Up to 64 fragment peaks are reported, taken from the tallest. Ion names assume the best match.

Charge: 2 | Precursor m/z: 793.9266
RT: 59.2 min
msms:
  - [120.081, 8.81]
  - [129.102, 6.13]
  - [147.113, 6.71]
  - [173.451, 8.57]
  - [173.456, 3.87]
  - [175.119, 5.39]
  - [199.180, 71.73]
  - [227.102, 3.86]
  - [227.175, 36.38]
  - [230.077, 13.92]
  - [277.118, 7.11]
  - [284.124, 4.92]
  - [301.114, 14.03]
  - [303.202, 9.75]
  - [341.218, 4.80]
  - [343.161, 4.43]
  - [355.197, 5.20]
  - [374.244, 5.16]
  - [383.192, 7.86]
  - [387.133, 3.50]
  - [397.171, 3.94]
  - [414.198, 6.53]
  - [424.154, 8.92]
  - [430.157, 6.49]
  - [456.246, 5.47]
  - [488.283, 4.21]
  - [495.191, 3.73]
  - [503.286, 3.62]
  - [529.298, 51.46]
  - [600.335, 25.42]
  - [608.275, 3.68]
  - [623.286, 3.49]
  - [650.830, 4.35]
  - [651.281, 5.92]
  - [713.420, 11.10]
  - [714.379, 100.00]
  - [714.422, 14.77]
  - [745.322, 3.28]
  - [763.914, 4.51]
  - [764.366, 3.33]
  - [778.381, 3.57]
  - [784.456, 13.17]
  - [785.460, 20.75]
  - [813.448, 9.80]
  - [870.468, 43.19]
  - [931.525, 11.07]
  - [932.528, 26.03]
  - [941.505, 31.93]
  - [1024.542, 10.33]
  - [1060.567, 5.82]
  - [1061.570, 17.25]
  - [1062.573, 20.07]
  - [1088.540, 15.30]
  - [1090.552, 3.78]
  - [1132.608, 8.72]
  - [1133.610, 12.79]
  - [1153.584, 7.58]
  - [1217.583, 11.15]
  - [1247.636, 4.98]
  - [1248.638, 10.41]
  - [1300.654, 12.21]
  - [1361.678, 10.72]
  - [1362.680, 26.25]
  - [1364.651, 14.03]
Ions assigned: {"147.113": "y1 +K", "303.202": "y3 +GV", "529.298": "y5 +PE", "600.335": "y6 +A", "713.420": "y7 +L", "784.456": "y8 +A", "931.525": "y9 +F", "1060.567": "y10 +E", "227.175": "b2 +LI", "341.218": "b3 +N", "456.246": "b4 +D", "129.102": "y1-H2O", "199.180": "a2", "284.124": "internal PEG", "301.114": "internal NDA", "343.161": "internal IND", "383.192": "internal PEGV", "414.198": "internal INDA", "430.157": "internal NDAE", "120.081": "imm F"}
Match: LINDAEFALAPEGVK
Confidence: confident
Error: +2.2 ppm; Explained intensity: 36%; Cleavages seen: 11 of 14; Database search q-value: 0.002; Observed mass: 1585.839 Da; Termini: one end was not made by the enzyme; Residues whose order the peaks leave open: P11-E12, G13-V14

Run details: Organisms in this study: Sulfurospirillum multivorans and Sulfurospirillum cavolei NBRC 109482. Conditions of this sample: material: cells; extract: crude extract, short SDS gel cleanup. The proteins were cleaved with trypsin. Run on Orbitrap Fusion, fragmented with HCD.